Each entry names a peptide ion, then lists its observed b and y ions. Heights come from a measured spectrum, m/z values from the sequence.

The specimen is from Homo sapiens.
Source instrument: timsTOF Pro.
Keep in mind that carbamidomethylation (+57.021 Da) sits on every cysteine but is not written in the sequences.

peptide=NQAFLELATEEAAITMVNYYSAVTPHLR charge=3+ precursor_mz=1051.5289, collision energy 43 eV
243.109 131 b2
461.214 562 b4
574.298 366 b5
623.362 999 y5
703.341 366 b6
793.468 627 y7
816.425 72 b7
880.500 59 y8
887.462 320 b8
953.996 509 y17^2
1043.563 516 y9
1133.562 634 y20^2
1169.081 444 y21^2
1225.623 170 y22^2
1290.144 418 y23^2
1320.670 366 y11
1419.738 320 y12
1420.220 346 y25^2
1489.734 444 b27^2

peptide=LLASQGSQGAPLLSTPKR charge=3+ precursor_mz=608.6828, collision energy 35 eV
385.245 381 b4
400.267 171 y3
407.761 197 y7^2
456.287 999 y8^2
491.806 710 y9^2
501.314 848 y4
520.317 756 y10^2
584.346 434 y11^2
588.346 552 y5
627.862 289 y12^2
656.373 421 y13^2
657.357 624 b7
701.430 960 y6
720.402 473 y14^2
763.918 592 y15^2
814.515 572 y7
842.437 408 b9
911.567 802 y8
913.474 677 b10
982.604 447 y9
1039.626 204 y10
1123.611 335 b12
1167.684 256 y11

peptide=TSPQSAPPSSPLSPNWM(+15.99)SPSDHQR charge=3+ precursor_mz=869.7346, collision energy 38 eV
414.198 636 b4
1037.490 295 b11
1097.503 999 y20^2
1150.574 651 b12
1237.606 568 b13

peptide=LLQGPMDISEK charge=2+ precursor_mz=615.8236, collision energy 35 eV
227.175 999 b2
363.187 858 y3
476.271 566 y4
819.392 658 y7
876.413 408 y8
1004.472 599 y9

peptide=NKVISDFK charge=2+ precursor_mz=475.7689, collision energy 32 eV
243.145 999 b2
294.181 850 y2
342.214 776 b3
496.240 584 y4
609.324 648 y5
708.393 924 y6